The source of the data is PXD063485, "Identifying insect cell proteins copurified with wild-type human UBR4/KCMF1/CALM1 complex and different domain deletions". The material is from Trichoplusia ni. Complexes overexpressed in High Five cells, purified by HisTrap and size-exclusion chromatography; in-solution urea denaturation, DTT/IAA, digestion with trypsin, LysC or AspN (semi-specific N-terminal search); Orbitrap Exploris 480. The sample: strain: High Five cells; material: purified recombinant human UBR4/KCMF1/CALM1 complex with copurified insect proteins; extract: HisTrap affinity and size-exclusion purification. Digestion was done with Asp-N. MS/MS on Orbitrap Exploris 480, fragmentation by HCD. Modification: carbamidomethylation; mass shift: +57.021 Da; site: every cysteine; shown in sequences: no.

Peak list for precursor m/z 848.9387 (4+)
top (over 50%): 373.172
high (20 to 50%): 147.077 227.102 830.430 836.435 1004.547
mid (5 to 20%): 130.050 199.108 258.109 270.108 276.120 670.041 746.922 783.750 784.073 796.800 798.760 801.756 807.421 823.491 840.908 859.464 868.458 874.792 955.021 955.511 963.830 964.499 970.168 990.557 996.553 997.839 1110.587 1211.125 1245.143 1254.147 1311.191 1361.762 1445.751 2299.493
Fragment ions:
- y1-NH3+, 130.050
- y1+, 147.077
- PE-CO internal, 199.108
- PE internal, 227.102
- y2-H2O+, 258.109
- y2+, 276.120
- y3+, 373.172
- b17+++, 670.041
- b20+++, 783.750
- b21+++, 807.421
- b22+++, 836.435
- y8-H2O+, 868.458
- b16++, 955.021
- b17++, 1004.547
- b19++, 1110.587
- b22-H2O++, 1245.143
- b22++, 1254.147
- b26-NH3++, 1445.751
Best match: DRIQKIKENLVDRGNEVPDEASIAESLPEQ, high
Molecular formula: C143H238N42O53 | Calculated mass: 3391.7219 Da | Bond coverage: 9 of 29 | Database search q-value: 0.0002 | Organism: Trichoplusia ni | Neutral mass: 3391.726 Da | Residues whose order the peaks leave open: D1-E16, P18-D19, I23-L27